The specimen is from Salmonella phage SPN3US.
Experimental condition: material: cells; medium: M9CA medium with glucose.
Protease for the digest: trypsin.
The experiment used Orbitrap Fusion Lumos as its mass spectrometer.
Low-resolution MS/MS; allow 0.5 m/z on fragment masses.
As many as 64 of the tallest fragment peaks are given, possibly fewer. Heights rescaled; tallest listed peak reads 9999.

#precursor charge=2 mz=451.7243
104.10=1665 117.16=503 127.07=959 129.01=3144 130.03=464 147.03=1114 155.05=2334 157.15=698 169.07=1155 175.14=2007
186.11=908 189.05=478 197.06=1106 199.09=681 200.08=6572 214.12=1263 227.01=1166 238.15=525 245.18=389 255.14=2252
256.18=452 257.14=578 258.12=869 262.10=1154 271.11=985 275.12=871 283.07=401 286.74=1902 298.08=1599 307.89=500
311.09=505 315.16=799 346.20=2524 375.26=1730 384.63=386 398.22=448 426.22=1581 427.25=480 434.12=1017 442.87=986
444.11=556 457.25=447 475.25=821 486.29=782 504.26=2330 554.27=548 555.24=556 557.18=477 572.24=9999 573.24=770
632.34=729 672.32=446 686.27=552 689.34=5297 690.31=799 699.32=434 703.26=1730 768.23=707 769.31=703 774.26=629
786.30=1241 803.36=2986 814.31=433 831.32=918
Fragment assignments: 147.03 = y1 +K | 275.12 = y2 +Q | 346.20 = y3 +A | 475.25 = y4 +E | 238.15 = y4²⁺ | 572.24 = y5 +P | 286.74 = y5²⁺ | 703.26 = y6 +M | 774.26 = y7 +A | 831.32 = y8 +G | 129.01 = b2 +AG | 200.08 = b3 +A | 557.18 = b6 +MPE | 257.14 = y2-H2O | 258.12 = y2-NH3 | 457.25 = y4-H2O | 554.27 = y5-H2O | 555.24 = y5-NH3 | 686.27 = y6-NH3 | 814.31 = y8-NH3 | 442.87 = p-H2O²⁺ | 104.10 = immonium M | 573.24 = y5 iso1
Peptide: AGAMPEAQK
Reliability: 99%
Monoisotopic mass: 901.4328 Da | Mass error: +1.4 ppm